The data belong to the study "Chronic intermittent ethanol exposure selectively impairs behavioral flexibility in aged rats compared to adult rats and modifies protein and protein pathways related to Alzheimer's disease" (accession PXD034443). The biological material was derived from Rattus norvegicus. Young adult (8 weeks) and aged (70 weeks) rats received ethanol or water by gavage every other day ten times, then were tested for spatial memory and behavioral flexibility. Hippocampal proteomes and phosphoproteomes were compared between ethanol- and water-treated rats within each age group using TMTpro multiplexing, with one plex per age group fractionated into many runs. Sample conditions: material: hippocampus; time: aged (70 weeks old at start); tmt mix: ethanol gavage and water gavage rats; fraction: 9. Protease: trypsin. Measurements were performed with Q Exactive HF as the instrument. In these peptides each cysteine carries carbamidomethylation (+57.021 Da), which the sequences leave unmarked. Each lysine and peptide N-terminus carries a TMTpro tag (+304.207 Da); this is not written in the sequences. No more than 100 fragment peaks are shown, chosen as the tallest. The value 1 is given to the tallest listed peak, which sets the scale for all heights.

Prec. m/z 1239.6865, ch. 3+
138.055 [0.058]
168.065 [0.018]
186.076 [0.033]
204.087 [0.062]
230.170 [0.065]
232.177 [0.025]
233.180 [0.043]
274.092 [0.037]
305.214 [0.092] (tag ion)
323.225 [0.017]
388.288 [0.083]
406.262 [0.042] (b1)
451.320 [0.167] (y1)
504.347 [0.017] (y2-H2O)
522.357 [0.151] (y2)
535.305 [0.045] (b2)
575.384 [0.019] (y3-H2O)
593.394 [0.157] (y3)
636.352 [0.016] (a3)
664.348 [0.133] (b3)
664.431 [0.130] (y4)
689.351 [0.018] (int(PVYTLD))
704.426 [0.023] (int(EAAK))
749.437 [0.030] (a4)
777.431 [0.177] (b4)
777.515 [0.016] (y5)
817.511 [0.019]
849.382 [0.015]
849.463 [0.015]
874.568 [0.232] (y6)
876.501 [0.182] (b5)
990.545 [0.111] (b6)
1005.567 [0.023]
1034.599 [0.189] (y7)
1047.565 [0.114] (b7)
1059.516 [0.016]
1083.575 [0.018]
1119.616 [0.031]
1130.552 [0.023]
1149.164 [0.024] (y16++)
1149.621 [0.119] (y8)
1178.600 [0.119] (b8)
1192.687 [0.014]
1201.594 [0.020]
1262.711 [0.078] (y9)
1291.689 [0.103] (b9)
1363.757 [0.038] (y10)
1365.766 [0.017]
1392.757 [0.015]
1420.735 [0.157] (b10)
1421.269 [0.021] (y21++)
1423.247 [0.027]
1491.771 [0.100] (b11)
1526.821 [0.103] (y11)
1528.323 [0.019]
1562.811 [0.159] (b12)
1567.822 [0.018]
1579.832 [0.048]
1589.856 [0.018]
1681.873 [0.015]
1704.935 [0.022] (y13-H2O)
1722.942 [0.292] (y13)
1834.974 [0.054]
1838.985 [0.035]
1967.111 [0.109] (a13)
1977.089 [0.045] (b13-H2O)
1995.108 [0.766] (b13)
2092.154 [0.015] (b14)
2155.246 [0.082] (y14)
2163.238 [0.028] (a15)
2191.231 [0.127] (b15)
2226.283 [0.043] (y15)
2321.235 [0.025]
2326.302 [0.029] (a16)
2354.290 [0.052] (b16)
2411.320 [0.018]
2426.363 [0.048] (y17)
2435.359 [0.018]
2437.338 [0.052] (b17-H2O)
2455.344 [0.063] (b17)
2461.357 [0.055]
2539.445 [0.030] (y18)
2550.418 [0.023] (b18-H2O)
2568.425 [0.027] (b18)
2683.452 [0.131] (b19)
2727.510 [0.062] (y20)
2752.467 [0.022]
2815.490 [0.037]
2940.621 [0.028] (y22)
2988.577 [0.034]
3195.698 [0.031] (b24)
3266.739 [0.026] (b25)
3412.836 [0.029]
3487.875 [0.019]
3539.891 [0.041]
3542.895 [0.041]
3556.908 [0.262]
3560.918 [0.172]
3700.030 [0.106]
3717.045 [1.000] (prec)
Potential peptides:
1. TEEIVNGMIEAAKPVYTLDCPLAAAK [0.99]
Elemental formula: C147[13C]21H277N33[15N]6O49S2
Theoretical neutral mass: 3716.0350 Da
Mass error: +0.7 ppm
Share of listed intensity explained: 78%
Protein: Alanine--tRNA ligase, cytoplasmic (Aars1, P50475)
Residues: 652-677